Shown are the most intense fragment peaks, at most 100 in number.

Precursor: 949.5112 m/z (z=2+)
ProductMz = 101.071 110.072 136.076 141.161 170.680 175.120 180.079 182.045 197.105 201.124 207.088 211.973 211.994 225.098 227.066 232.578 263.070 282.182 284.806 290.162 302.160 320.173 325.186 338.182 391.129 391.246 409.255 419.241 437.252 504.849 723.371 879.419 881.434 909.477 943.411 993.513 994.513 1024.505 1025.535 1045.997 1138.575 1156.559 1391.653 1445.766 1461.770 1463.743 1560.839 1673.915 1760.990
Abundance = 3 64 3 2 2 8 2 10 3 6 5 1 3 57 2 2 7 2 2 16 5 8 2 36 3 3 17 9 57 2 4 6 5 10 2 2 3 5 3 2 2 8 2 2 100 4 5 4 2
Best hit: HSLVPNLLDSVSYNLAR
Probability correct: 90%
Mods: none
Chemical formula: C84H136N24O26
Precursor error: +1.1 ppm
Intensity explained: 79%
Bond coverage: 7 of 16
Protein match: Phenylalanine--tRNA ligase beta subunit (pheT, P17922)
Residues: 555-571
Species: Bacillus subtilis
Observed mass: 1897.008 Da
Explained peaks:
| m/z | ion |
|---|---|
| 110.07 | Imm-H |
| 136.08 | Imm-Y |
| 175.12 | y1 |
| 197.11 | a2 |
| 201.12 | int. SL |
| 207.09 | b2-H2O |
| 225.10 | b2 |
| 320.17 | b3-H2O |
| 325.19 | int. PNL |
| 338.18 | b3 |
| 409.26 | a4 |
| 419.24 | b4-H2O |
| 437.25 | b4 |
| 723.37 | y6 |
| 909.48 | y8 |
| 1024.51 | y9 |
| 1461.77 | y13 |
| 1560.84 | y14 |
| 1673.92 | y15 |

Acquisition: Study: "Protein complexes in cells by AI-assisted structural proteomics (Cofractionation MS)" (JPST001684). Sample from Bacillus subtilis subsp. subtilis str. 168. Sample conditions: strain: 168. Digestion protease: trypsin. The mass spectrometer was Q Exactive.